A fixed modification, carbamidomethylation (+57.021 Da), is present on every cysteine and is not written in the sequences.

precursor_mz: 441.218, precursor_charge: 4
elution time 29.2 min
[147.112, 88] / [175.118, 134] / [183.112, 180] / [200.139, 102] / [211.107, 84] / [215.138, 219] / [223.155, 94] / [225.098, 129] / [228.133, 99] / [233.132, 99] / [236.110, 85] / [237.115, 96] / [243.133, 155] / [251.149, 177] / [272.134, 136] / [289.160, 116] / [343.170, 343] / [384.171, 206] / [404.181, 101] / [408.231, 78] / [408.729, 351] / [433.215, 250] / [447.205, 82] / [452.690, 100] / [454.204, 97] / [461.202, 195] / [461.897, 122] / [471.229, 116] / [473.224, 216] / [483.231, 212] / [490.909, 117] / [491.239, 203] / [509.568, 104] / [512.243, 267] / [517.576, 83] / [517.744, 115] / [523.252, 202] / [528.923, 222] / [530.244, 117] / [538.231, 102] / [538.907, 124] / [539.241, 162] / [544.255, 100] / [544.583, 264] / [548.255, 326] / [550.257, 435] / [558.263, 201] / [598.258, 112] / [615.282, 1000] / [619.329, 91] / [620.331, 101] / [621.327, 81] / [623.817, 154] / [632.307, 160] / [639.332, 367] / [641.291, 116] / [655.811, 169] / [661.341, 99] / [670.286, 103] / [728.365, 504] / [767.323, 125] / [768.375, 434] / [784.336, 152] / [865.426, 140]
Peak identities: none made
Assignment: no confident match
Measured neutral mass: 1760.843 Da

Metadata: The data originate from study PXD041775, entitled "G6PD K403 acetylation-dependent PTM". Biological source: Homo sapiens. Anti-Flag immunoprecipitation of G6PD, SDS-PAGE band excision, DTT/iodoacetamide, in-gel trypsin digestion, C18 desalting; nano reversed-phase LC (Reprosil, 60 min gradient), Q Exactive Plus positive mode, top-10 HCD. Sample conditions: strain: HEK293T; material: immunoprecipitated Flag-tagged G6PD (gel band); extract: anti-Flag immunoprecipitation, in-gel tryptic digest. The protease here was trypsin. For these spectra the fragmentation method was HCD.